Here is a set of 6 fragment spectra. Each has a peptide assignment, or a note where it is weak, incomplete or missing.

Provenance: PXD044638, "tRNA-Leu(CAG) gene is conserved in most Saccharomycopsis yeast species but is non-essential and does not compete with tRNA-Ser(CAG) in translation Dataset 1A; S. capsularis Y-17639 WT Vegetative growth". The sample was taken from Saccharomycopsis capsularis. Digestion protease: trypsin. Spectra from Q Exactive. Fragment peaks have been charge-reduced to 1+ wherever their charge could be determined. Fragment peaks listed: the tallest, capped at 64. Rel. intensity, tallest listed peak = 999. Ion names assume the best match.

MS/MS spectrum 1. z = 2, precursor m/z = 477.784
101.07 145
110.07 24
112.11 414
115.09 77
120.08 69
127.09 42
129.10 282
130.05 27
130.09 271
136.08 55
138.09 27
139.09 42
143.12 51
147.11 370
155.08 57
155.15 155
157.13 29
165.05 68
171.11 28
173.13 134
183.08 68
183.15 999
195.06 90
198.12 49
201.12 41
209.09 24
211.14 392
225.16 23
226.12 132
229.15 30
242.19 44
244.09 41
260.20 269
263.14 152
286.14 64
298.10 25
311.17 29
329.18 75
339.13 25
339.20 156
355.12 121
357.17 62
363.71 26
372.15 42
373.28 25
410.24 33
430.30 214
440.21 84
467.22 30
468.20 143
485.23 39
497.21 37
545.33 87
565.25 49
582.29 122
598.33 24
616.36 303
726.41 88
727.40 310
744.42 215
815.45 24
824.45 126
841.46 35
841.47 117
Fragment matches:
- y1 +K, 147.11
- y2 +L, 260.20
- y3 +L, 373.28
- y4 +G, 430.30
- y5 +D, 545.33
- y6 +A, 616.36
- y7 +Q, 744.42
- y8 +A, 815.45
- b2 +[+26.0157]-LA, 211.14
- b3 +Q, 339.20
- b4 +A, 410.24
- b6 +DG, 582.29
- y1-H2O, 129.10
- y1-NH3, 130.09
- y2-H2O, 242.19
- y7-H2O, 726.41
- y7-NH3, 727.40
- y7-H2O++, 363.71
- a1, 112.11
- a2, 183.15
- internal GL-CO, 143.12
- internal GL, 171.11
- internal ADG, 244.09
- internal DGL, 286.14
- internal ADGL, 357.17
- internal QADG, 372.15
- immonium Q, 101.07
Call: [+26.0157]-LAQADGLLK (favoured, 80%); or another sequence or form (outside chance, 20%)

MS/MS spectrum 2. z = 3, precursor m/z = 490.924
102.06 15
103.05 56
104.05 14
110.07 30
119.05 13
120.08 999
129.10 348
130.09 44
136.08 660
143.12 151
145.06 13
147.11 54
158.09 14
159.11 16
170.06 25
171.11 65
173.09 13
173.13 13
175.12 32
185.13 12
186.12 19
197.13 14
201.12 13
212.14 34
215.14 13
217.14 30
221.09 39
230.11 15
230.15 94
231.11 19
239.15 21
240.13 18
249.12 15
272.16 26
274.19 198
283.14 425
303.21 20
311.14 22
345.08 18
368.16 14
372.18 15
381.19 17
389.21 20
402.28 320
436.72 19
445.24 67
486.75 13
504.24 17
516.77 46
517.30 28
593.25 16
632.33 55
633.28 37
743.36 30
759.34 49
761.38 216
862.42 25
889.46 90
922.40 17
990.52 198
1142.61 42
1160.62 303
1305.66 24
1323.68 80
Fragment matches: none
Call: no reliable match

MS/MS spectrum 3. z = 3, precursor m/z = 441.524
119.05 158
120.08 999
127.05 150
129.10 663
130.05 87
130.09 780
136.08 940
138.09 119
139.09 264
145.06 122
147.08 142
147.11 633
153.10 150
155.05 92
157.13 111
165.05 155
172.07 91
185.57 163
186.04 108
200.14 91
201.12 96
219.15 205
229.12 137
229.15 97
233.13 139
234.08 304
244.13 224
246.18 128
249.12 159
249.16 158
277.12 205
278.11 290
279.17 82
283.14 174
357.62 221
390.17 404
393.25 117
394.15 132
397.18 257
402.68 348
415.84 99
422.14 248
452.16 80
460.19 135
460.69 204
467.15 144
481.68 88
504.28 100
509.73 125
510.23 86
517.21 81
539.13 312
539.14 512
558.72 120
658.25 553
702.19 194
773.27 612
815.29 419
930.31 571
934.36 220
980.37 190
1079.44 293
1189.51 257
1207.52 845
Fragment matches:
- y1 +K, 147.11
- y2 +V, 246.18
- y3 +F, 393.25
- y10, 1207.52
- b5, 539.14
- b6 +Y, 702.19
- b8 +VE, 930.31
- y1-H2O, 129.10
- y1-NH3, 130.09
- y2-NH3, 229.15
- y4-H2O, 504.28
- y7-H2O++, 460.19
- y7-NH3++, 460.69
- y8-H2O++, 509.73
- y8-NH3++, 510.23
- y10-H2O, 1189.51
- b2-H2O, 155.05
- a2, 145.06
- internal GN, 172.07
- internal VE-CO, 201.12
- internal VE, 229.12
- internal EF-CO, 249.12
- internal EF, 277.12
- immonium F, 120.08
- immonium Y, 136.08
Call: DGNVDYVEFVK, carrying a calcium ion in place of two protons (+37.947 Da) at an undetermined site (probable, 90%)

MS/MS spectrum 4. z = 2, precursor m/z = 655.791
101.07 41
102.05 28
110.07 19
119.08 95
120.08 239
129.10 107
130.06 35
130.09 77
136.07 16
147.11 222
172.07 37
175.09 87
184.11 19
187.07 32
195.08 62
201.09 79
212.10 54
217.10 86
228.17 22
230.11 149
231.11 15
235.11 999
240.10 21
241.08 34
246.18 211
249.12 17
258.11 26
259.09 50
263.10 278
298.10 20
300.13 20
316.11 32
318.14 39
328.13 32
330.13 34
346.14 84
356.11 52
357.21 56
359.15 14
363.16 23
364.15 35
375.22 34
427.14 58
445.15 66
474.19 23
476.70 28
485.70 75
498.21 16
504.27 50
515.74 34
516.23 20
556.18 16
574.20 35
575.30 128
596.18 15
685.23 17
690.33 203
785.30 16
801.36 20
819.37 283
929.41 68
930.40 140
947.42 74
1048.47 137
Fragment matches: none
Call: none found

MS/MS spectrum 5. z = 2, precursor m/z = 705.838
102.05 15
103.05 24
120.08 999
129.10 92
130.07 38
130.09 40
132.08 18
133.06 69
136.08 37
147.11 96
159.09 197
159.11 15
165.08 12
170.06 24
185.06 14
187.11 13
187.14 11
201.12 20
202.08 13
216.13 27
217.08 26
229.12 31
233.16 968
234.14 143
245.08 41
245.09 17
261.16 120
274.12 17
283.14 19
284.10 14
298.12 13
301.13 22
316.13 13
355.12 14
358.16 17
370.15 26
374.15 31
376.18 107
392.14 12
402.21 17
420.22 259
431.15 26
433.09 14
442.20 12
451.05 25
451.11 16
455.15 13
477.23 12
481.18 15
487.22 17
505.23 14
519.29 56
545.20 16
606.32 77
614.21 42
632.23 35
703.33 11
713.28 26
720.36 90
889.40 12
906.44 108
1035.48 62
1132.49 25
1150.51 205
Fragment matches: none
Call: none found

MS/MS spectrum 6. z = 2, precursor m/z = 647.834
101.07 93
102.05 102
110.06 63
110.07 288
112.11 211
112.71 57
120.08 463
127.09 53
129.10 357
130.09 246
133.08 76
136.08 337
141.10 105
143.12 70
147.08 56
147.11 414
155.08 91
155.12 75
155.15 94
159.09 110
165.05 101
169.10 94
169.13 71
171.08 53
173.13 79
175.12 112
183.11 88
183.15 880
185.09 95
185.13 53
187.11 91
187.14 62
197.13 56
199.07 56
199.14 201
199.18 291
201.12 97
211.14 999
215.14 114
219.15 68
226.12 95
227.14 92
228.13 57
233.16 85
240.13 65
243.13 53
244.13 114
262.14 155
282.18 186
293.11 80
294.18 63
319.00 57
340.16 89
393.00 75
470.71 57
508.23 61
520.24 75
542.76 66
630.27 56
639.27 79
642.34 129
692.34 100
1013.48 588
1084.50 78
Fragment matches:
- y1 +K, 147.11
- y2 +D, 262.14
- y5 +WML, 692.34
- y8 +PSH, 1013.48
- y9++ +A, 542.76
- b2 +[+26.0157]-LA, 211.14
- b3 +A, 282.18
- y1-H2O, 129.10
- y1-NH3, 130.09
- y2-H2O, 244.13
- a1, 112.11
- a2, 183.15
- internal AP-CO, 141.10
- internal AP, 169.10
- internal PS, 185.09
- internal AAP, 240.13
- internal PSHWM, 639.27
- immonium H, 110.07
- immonium W, 159.09
Call: [+26.0157]-LAAPSHWMLDK (probable, 85%); or another sequence or form (outside chance, 15%)